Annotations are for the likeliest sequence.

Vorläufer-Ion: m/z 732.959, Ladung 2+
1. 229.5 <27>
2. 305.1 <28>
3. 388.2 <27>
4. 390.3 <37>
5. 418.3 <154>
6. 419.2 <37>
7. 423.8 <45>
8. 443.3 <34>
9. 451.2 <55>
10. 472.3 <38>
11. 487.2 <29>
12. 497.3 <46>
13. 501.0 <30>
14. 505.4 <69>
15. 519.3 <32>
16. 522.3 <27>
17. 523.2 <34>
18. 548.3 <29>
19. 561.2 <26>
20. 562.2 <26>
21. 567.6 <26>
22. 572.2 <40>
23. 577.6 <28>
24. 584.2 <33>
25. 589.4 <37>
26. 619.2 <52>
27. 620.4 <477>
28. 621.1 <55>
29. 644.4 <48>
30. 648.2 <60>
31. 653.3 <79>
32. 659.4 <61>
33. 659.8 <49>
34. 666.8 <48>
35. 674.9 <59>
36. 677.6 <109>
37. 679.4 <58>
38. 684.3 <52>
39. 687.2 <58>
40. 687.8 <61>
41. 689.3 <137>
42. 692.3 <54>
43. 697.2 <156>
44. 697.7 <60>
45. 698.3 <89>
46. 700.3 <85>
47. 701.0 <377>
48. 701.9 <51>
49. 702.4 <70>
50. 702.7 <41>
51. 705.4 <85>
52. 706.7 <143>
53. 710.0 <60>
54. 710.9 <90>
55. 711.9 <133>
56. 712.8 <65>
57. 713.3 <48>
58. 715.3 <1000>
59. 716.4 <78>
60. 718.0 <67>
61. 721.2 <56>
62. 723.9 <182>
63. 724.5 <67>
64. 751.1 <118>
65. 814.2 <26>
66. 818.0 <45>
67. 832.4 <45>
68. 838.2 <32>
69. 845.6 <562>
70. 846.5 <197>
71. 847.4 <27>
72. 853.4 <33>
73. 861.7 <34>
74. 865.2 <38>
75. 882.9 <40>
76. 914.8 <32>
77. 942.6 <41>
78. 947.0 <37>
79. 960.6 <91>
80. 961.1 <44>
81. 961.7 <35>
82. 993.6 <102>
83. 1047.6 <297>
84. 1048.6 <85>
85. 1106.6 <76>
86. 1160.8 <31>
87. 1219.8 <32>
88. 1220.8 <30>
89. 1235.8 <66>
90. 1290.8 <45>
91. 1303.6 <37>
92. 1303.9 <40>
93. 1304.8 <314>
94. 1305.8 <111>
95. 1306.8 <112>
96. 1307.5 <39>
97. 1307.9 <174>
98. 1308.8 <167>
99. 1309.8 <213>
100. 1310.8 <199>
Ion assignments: a1+ 390.3; b1+ 418.3; b1+ isotope 419.2; y4+ 472.3; b2+ 505.4; b3+ 620.4; a4+ 705.4; prec-H2O++ 723.9; y7+ 845.6; y8-H2O+ 942.6; y8+ 960.6; b6+ 993.6; y9+ 1047.6; y9+ isotope 1048.6; b7+ 1106.6; b8+ 1219.8; b8+ isotope 1220.8; b9+ 1290.8
What it could be:
1. (tmtpro)-LSDLLFILAR (confident, 99%)
Formula: C63[13C]7H118N14[15N]2O17
Theoretical neutral mass: 1463.9036 Da
Backbone bonds with an ion: 7 of 9
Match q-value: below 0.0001
From protein: Corrinoid adenosyltransferase (KY5_5498c, A0A291QG72)
Residues: 164-173
Residues the ladder does not order: L4-F6

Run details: Sample origin: Streptomyces formicae. Conditions of this sample: material: whole-cell biomass; medium: SFM agar; time: 5 days growth. Proteins were digested with trypsin. MS instrument: Orbitrap Eclipse | fragmentation: CID. Fragment tolerance: 0.5 m/z.